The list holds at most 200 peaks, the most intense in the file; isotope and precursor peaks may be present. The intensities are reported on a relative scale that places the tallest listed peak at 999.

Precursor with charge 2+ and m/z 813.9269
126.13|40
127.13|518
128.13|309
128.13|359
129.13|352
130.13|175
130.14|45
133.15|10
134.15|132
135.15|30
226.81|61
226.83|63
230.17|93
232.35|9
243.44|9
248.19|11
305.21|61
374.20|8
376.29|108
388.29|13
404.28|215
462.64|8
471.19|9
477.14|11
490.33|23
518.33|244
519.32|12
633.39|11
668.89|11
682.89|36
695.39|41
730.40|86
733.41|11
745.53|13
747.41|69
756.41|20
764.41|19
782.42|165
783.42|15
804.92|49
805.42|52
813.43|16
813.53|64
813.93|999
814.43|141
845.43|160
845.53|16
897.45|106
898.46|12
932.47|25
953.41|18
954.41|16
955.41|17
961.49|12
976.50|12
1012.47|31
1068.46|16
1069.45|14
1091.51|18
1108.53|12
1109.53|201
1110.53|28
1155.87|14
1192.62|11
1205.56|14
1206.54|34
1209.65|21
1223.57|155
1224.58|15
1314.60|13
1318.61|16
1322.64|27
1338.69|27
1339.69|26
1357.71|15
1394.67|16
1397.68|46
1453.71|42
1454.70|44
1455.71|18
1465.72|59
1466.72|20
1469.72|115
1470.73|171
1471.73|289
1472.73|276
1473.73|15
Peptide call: [+304.2071]-VNPDDSK[+304.2071]ED, 99%
Calculated mass: 1625.8394 Da; Precursor mass error: -0.1 ppm; Backbone bonds with an ion: 8 of 8; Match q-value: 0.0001; Order not fixed by the main ion series: none
Peak annotations: 695.39 -> y3+, 782.42 -> y4+, 897.45 -> y5+, 1012.47 -> y6+, 1109.53 -> y7+, 1223.57 -> y8+, 404.28 -> b1+, 518.33 -> b2+, 730.40 -> b4+, 845.43 -> b5+, 932.47 -> b6+, 682.89 -> b7++, 747.41 -> b8++, 764.41 -> y4-H2O+, 1091.51 -> y7-H2O+, 1205.56 -> y8-H2O+, 1206.54 -> y8-NH3+, 376.29 -> a1+, 490.33 -> a2+, 804.92 -> prec-H2O++, 813.93 -> prec++, 305.21 -> intact tag, 126.13 -> reporter ion, 127.13 -> reporter ion, 128.13 -> reporter ion, 128.13 -> reporter ion, 129.13 -> reporter ion, 130.13 -> reporter ion, 130.14 -> reporter ion, 133.15 -> reporter ion, 134.15 -> reporter ion, 135.15 -> reporter ion, 783.42 -> y4+ M+1, 805.42 -> prec-H2O++ M+1, 814.43 -> prec++ M+1, 898.46 -> y5+ M+1, 1110.53 -> y7+ M+1

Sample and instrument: Proteolysis: trypsin. Mass spectrometer: Orbitrap Fusion Lumos.